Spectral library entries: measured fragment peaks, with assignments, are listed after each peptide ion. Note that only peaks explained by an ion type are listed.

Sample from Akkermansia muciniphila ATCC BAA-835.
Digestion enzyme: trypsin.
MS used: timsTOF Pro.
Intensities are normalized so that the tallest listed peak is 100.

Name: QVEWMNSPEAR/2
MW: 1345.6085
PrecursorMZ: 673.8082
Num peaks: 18
339.163 6 b3-H2O
340.150 8 b3-NH3
357.176 5 b3
385.174 28 int SPEA
447.168 5 int EWM
472.250 16 y4
526.227 16 b4-NH3
543.258 8 b4
551.745 3 y9-NH3^2
559.279 20 y5
560.250 2 y9^2
656.291 7 b5-H2O
664.804 63 parent-H2O^2
787.338 4 y7-NH3
804.360 31 y7
990.446 24 y8
1119.484 8 y9
1346.606 100 parent
Posterior probability: 0.99

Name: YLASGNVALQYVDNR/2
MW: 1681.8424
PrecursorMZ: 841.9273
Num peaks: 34
249.162 7 a2
277.154 11 b2
289.159 7 y2
348.190 6 b3
358.173 2 int SGNV
404.187 13 y3
417.210 2 b4-H2O
435.218 3 b4
474.231 1 b5-H2O
492.244 1 b5
503.254 10 y4
589.259 6 b6-NH3
606.287 5 b6
666.319 19 y5
677.358 5 a7
705.352 23 b7
751.878 1 y14-NH3^2
758.373 8 b8-H2O
776.395 5 b8
777.359 3 y6-NH3
794.375 18 y6
832.924 2 parent-H2O^2
872.449 4 b9-NH3
889.476 2 b9
907.458 16 y7
978.499 21 y8
1077.571 2 y9
1248.640 1 y11
1279.670 1 b12
1335.655 9 y12
1389.674 4 y13-NH3
1406.698 22 y13
1519.795 4 y14
1682.845 100 parent
Posterior probability: 0.99